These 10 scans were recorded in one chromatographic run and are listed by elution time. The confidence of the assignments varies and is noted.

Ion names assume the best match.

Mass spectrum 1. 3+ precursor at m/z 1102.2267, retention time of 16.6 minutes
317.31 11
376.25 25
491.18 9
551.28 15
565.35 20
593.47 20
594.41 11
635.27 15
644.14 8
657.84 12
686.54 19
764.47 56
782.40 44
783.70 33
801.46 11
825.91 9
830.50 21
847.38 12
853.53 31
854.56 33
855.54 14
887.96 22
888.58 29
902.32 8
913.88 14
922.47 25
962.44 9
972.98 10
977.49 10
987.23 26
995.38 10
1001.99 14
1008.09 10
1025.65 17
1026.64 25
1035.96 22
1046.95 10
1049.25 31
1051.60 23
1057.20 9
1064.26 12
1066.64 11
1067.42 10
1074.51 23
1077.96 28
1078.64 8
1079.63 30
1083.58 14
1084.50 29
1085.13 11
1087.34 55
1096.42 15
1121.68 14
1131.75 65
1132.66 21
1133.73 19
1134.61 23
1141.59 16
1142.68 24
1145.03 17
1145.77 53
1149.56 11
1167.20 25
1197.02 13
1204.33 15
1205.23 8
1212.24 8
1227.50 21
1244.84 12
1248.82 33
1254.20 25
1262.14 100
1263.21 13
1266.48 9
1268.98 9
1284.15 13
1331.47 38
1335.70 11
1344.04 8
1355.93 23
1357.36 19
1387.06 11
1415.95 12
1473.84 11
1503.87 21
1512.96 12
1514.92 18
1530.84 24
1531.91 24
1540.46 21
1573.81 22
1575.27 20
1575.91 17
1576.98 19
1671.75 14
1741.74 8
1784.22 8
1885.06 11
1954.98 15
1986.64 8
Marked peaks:
376.25,y1
635.27,y4
782.40,y5
1025.65,y7
1530.84,y12
1001.99,y14²⁺
1087.34,y16²⁺
1145.03,y17²⁺
317.31,b1
593.47,b3
853.53,b5
830.50,b10²⁺
887.96,b11²⁺
1262.14,b18²⁺
1335.70,b19²⁺
565.35,a3
1131.75,b7 or b16-H2O²⁺
1096.42,precursor-H2O³⁺
1531.91,y12 isotope
Suggested sequence: [+229.1629]-SYIFIYDGNK[+229.1629]N[+0.9840]STTTDQN[+0.9840]FTSAK[+229.1629] [tentative, 55%]; alternatively [+229.1629]-SYIFIYDGNK[+229.1629]NSTTTDQ[+0.9840]N[+0.9840]FTSAK[+229.1629] [speculative, 30%]; alternatively [+229.1629]-SYIFIYDGNK[+229.1629]N[+0.9840]STTTDQ[+0.9840]NFTSAK[+229.1629] [speculative, 10%]
These differ only in where the modification sits.

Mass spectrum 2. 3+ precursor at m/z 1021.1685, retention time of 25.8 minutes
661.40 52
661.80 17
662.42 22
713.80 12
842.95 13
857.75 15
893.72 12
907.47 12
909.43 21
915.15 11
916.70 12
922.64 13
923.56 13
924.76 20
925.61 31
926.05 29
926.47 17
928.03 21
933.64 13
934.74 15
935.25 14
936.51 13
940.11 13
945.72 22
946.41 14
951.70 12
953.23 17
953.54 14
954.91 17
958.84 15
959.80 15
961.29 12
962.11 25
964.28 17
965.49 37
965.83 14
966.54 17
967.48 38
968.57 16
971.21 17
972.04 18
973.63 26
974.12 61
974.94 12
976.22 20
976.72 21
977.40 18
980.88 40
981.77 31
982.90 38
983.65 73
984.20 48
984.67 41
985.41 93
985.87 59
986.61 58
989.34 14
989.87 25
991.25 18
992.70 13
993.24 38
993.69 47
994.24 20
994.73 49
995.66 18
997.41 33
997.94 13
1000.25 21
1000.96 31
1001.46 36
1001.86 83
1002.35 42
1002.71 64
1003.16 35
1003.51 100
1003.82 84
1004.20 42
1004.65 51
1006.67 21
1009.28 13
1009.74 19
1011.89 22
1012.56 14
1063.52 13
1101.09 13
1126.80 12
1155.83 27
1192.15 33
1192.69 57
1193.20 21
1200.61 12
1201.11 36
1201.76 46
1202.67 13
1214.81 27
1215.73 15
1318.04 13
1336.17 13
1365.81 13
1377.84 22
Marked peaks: no ion series assigned
Suggested sequence: none found

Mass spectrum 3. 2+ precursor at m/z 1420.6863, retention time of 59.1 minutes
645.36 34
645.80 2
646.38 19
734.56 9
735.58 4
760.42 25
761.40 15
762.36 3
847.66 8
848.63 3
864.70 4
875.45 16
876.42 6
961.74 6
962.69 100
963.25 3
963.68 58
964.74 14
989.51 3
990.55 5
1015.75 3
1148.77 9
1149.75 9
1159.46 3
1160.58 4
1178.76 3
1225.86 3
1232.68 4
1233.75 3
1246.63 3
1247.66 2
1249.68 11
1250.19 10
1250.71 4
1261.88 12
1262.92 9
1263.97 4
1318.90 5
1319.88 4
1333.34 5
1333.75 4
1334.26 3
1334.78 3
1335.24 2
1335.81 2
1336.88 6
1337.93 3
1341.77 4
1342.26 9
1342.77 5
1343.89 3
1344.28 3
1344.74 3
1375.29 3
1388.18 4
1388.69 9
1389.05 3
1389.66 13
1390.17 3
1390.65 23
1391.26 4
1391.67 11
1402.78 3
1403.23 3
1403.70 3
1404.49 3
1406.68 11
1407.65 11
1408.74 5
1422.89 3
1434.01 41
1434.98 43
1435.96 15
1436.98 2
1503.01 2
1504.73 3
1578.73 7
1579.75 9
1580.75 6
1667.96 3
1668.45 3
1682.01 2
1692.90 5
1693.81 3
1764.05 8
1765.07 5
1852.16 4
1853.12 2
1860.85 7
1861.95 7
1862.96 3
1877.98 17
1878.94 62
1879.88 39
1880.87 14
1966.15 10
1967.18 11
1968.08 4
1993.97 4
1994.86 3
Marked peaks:
645.36,y5
760.42,y6
875.45,y7
990.55,y8
1160.58,y10
1407.65,y12
1579.75,y14
1692.90,y15
1878.94,y16
1993.97,y17
1232.68,y19²⁺
734.56,b2
847.66,b3
962.69,b4
1148.77,b5
1261.88,b6
1318.90,b7
1434.01,b8
1966.15,b13
1389.66,y12-H2O
1390.65,y12-NH3
1504.73,y13-H2O
1860.85,y16-H2O
735.58,b2 isotope
761.40,y6 isotope
848.63,b3 isotope
876.42,y7 isotope
1262.92,b6 isotope
1319.88,b7 isotope
1408.74,y12 isotope
1434.98,b8 isotope
1580.75,y14 isotope
1693.81,y15 isotope
1861.95,y16-H2O isotope
1879.88,y16 isotope
1967.18,b13 isotope
1994.86,y17 isotope
Suggested sequence: [+229.1629]-FK[+229.1629]LDWLGN[+0.9840]C[+57.0215]SGLN[+0.9840]DDSYGYR [good, 95%]

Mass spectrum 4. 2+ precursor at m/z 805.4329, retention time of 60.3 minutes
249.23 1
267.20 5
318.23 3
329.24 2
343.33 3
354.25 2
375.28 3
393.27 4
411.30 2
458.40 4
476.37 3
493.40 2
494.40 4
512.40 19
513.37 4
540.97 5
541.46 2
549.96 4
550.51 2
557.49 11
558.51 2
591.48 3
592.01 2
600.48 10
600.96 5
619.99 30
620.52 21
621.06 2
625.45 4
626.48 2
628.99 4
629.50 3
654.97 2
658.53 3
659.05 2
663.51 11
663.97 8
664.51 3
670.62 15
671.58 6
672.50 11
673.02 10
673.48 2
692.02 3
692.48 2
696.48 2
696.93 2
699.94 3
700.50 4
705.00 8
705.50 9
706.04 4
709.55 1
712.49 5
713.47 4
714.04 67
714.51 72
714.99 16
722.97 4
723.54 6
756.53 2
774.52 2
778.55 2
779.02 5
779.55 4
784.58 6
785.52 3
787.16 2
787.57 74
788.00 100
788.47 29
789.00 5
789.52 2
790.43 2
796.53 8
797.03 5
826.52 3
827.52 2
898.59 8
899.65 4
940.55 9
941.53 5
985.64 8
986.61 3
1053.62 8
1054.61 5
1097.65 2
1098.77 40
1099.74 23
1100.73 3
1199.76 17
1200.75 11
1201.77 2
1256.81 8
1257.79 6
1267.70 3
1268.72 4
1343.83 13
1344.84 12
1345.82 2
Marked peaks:
267.20,y2
354.25,y3
411.30,y4
512.40,y5
625.45,y6
712.49,y7
826.52,y8
940.55,y9
1053.62,y10
1267.70,y12
343.33,b1
458.40,b2
557.49,b3
670.62,b4
784.58,b5
898.59,b6
985.64,b7
1098.77,b8
1199.76,b9
1256.81,b10
1343.83,b11
393.27,y4-H2O
494.40,y5-H2O
796.53,precursor-H2O²⁺
513.37,y5 isotope
558.51,b3 isotope
626.48,y6 isotope
671.58,b4 isotope
785.52,b5 isotope
827.52,y8 isotope
899.65,b6 isotope
941.53,y9 isotope
986.61,b7 isotope
1054.61,y10 isotope
1099.74,b8 isotope
1200.75,b9 isotope
1257.79,b10 isotope
1344.84,b11 isotope
Suggested sequence: [+229.1629]-IDVLNNSLTGSTF [firm, 99%]

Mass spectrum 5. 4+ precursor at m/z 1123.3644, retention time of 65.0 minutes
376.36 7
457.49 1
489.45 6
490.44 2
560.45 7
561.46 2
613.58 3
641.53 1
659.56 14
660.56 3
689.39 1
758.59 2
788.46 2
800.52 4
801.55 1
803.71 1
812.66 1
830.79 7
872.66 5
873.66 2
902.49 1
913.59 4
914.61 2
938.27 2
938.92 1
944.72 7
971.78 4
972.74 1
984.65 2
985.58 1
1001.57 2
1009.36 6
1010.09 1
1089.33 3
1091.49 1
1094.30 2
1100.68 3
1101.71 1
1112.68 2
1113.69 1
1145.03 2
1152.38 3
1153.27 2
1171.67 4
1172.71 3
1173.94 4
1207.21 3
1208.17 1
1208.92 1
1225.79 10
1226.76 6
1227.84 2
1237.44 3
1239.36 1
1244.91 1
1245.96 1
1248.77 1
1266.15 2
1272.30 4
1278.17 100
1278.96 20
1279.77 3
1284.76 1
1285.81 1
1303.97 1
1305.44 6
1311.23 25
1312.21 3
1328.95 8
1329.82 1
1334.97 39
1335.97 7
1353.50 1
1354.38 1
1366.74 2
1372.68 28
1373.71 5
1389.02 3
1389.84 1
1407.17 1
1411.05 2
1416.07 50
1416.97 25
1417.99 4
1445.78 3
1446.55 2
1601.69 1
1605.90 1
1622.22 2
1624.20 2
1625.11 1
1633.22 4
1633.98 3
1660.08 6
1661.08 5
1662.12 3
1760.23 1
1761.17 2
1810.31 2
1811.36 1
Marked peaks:
376.36,y1
489.45,y2
560.45,y3
659.56,y4
758.59,y5
872.66,y6
971.78,y7
1660.08,y13
830.79,y13²⁺
1009.36,y14²⁺
1094.30,y16²⁺
1633.22,y26²⁺
800.52,b6
913.59,b7
984.65,b8
1225.79,b10
1152.38,b20²⁺
1237.44,b22²⁺
1416.07,b23²⁺
1171.67,b21-H2O²⁺
490.44,y2 isotope
561.46,y3 isotope
660.56,y4 isotope
801.55,b6 isotope
873.66,y6 isotope
914.61,b7 isotope
972.74,y7 isotope
985.58,b8 isotope
1226.76,b10 isotope
1661.08,y13 isotope
Suggested sequence: [+229.1629]-NNEGGVIAQLPSDVTSFN[+0.9840]QTGLK[+229.1629]PGEEYIVNVVALK[+229.1629] selected as M+1 [tentative, 55%]; alternatively [+229.1629]-NNEGGVIAQLPSDVTSFNQ[+0.9840]TGLK[+229.1629]PGEEYIVNVVALK[+229.1629] selected as M+1 [speculative, 10%]; alternatively something unlisted [speculative, 35%]

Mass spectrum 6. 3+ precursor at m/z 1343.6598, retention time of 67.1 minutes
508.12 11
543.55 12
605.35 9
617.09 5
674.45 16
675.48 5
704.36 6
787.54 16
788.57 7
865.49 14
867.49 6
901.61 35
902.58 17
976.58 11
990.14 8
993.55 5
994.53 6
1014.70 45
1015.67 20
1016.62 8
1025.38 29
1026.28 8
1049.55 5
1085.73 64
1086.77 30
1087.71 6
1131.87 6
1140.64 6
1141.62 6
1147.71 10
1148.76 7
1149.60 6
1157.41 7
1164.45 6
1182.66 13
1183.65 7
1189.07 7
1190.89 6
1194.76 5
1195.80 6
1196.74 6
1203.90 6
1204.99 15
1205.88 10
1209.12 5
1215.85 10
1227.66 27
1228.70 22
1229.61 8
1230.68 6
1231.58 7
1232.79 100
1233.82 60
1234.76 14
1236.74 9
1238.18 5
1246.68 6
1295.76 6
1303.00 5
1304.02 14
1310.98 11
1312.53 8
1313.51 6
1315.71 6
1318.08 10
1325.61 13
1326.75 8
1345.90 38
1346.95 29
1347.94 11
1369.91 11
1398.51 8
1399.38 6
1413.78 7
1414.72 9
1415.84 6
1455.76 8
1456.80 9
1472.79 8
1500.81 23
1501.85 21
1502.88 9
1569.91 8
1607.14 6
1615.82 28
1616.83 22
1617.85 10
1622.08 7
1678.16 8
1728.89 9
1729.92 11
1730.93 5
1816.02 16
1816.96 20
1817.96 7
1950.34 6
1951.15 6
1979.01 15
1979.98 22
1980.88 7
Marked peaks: no ion series assigned
Suggested sequence: no peptide assigned

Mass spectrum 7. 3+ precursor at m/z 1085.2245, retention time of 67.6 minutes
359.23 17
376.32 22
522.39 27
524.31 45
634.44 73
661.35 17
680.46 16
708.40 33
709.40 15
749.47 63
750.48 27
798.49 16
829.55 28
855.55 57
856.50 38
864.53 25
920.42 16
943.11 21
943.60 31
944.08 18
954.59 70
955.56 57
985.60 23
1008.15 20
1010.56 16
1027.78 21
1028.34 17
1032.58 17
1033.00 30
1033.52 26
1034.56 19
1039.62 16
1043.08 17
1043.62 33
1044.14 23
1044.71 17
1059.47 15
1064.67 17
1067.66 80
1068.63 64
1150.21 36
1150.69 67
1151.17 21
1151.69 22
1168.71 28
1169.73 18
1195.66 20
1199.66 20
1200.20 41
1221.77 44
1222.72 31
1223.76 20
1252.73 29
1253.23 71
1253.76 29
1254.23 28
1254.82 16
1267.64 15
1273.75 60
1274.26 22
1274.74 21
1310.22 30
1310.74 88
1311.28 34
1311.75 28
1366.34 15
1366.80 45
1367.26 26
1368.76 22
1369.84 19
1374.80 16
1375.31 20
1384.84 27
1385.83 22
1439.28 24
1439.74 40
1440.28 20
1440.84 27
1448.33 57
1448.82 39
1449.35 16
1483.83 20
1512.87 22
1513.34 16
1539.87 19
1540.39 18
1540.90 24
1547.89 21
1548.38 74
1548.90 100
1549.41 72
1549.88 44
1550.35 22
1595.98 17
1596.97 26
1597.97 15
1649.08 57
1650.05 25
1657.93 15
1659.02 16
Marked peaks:
376.32,y1
634.44,y3
749.47,y4
864.53,y5
1221.77,y6
1384.84,y7
1657.93,y9
829.55,y9²⁺
943.60,y11²⁺
1043.62,y13²⁺
1150.69,y15²⁺
1200.20,y16²⁺
1273.75,y17²⁺
1366.80,y18²⁺
1448.33,y19²⁺
359.23,b1
522.39,b2
708.40,b3
855.55,b4
954.59,b5
1067.66,b6
1168.71,b7
1368.76,b9
1483.83,b10
1596.97,b11
1195.66,b15²⁺
1253.23,b16²⁺
1310.74,b17²⁺
1375.31,b18²⁺
1439.74,b19²⁺
680.46,a3
1039.62,a6
1008.15,y12²⁺ or b14-H2O²⁺
709.40,b3 isotope
750.48,y4 isotope
856.50,b4 isotope
1068.63,b6 isotope
1169.73,b7 isotope
1222.72,y6 isotope
1369.84,b9 isotope
1385.83,y7 isotope
1597.97,b11 isotope
1659.02,y9 isotope
Suggested sequence: [+229.1629]-EYWFVLTAEN[+0.9840]LSWYK[+229.1629]DDEEK[+229.1629] [fair, 65%]; alternatively [+229.1629]-EYWFVLTAENLSWYK[+229.1629]DDEEK[+229.1629] selected as M+1 [speculative, 25%]; alternatively something unlisted [speculative, 10%]
The 1 Da shift has two readings: isotope or deamidation.

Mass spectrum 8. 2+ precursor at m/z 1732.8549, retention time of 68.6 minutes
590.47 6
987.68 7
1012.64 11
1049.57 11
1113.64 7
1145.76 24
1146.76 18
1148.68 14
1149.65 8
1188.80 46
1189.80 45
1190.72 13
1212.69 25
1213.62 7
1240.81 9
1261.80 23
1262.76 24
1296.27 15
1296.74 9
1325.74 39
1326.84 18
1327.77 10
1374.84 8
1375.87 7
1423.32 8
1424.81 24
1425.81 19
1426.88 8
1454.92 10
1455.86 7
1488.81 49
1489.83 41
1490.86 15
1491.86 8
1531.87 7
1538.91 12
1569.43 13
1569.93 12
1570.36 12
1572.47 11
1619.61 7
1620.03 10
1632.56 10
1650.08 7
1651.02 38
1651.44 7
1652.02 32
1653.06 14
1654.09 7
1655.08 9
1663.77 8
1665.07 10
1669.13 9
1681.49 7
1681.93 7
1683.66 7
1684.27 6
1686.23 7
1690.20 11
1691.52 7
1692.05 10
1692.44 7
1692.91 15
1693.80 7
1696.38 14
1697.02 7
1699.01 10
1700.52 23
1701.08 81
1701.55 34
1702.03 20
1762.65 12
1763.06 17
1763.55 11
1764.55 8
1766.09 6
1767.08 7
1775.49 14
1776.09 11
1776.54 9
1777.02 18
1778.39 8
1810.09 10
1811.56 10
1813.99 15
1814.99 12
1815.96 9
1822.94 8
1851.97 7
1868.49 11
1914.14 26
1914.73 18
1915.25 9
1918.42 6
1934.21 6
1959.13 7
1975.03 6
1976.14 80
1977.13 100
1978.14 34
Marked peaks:
590.47,y3
987.68,y6
1145.76,y8
1374.84,y10
1651.02,y12
1766.09,y13
1976.14,y15
1113.64,b7
1212.69,b8
1325.74,b9
1488.81,b10
1699.01,b12
1813.99,b13
1959.13,y15-NH3
1681.93,b12-NH3
1146.76,y8 isotope
1213.62,b8 isotope
1326.84,b9 isotope
1375.87,y10 isotope
1489.83,b10 isotope
1767.08,y13 isotope
1814.99,b13 isotope
1977.13,y15 isotope
Suggested sequence: [+229.1629]-EPSMM[+15.9949]EYVLYPLDLYNDSAYYALTK[+229.1629] selected as M+1 [tentative, 50%]; alternatively [+229.1629]-EPSM[+15.9949]MEYVLYPLDLYNDSAYYALTK[+229.1629] selected as M+1 [speculative, 35%]; alternatively something unlisted [speculative, 15%]
These differ only in where the modification sits.

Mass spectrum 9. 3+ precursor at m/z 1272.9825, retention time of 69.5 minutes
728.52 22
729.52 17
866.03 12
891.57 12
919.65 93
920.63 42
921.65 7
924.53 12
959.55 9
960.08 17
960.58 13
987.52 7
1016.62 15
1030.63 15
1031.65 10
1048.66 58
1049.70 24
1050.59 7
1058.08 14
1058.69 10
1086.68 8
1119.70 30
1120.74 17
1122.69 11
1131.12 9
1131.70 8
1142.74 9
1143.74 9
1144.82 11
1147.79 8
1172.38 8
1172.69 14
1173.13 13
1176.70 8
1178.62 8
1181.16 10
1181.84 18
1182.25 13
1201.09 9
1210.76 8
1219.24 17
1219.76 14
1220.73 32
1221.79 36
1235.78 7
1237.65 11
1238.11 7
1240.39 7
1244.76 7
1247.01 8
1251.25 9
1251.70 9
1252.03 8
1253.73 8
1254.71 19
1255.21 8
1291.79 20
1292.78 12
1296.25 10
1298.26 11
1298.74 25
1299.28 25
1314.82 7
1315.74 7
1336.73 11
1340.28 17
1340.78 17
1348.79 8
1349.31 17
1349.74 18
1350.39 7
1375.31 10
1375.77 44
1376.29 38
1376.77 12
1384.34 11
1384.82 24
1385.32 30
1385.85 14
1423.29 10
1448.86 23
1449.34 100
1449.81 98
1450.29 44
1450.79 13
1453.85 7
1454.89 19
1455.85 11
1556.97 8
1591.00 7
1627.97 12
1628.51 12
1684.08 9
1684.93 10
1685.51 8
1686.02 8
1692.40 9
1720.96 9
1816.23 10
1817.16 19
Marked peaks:
919.65,y6
1048.66,y7
1119.70,y8
1220.73,y9
1291.79,y10
1454.89,y11
1684.08,y13
1219.76,y21²⁺
987.52,b6
924.53,b14²⁺
960.08,b15²⁺
1016.62,b16²⁺
1131.12,b18²⁺
1181.84,b19²⁺
1298.74,b21²⁺
1349.31,b22²⁺
1384.82,b23²⁺
1449.34,b24²⁺
1627.97,b27²⁺
1685.51,b28²⁺
1720.96,b29²⁺
1030.63,y7-H2O
1172.69,b19-H2O²⁺
1375.77,b23-H2O²⁺
959.55,a6
920.63,y6 isotope
1049.70,y7 isotope
1120.74,y8 isotope
1292.78,y10 isotope
1455.85,y11 isotope
1684.93,y13 isotope
Suggested sequence: [+229.1629]-VENHYDFQ[+0.9840]DIASVVALTQTYATAEPFIDAK[+229.1629] selected as M+1 [good, 85%]; alternatively something unlisted [speculative, 15%]

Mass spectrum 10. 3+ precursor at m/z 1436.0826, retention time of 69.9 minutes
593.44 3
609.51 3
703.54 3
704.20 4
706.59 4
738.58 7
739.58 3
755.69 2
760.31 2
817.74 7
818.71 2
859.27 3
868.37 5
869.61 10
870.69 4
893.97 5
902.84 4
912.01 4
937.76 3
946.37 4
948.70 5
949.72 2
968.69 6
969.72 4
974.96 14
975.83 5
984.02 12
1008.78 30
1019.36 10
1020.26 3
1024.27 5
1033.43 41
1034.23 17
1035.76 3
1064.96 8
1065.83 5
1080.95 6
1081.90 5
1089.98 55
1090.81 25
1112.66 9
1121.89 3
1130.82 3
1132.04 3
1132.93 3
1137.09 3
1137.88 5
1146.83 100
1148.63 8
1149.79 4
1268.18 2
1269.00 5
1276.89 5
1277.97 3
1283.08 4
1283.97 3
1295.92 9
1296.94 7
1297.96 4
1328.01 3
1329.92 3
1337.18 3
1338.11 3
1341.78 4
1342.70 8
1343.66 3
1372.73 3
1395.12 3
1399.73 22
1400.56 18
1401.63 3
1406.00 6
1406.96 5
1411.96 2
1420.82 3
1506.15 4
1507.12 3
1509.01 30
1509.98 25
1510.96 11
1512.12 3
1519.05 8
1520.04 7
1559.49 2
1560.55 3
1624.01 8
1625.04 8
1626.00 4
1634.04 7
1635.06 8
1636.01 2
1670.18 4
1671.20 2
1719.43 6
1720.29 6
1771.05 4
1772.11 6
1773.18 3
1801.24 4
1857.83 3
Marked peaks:
593.44,y3
869.61,y5
968.69,y6
1411.96,y10
1509.01,y11
1624.01,y12
1771.05,y13
1064.96,y16²⁺
609.51,b3
738.58,b4
948.70,b6
1035.76,b7
1148.63,b8
1635.06,b12
984.02,b16²⁺
1033.43,b17²⁺
1089.98,b18²⁺
1146.83,b19²⁺
1269.00,b21²⁺
1399.73,b23²⁺
1670.18,b28²⁺
1801.24,b30²⁺
1130.82,b8-H2O
739.58,b4 isotope
870.69,y5 isotope
949.72,b6 isotope
969.72,y6 isotope
1149.79,b8 isotope
1509.98,y11 isotope
1625.04,y12 isotope
1636.01,b12 isotope
Suggested sequence: [+229.1629]-HLEEPLSLQ[+0.9840]ELDTSSGVLLPFFDPDTNIVYLC[+57.0215]GK[+229.1629] [fair, 80%]; alternatively something unlisted [speculative, 20%]

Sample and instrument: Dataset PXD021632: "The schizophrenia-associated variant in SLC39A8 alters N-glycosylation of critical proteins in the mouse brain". Experimental condition: organism: Mus musculus; material: cerebral cortex; time: adult; extract: N-glycopeptides (HILIC and multi-lectin enrichment, PNGase F deglycosylated); fraction: 12. Protein cleavage by trypsin. Note that the data were acquired on Orbitrap Fusion Lumos with CID fragmentation. Fragment m/z values are accurate only to about 0.5.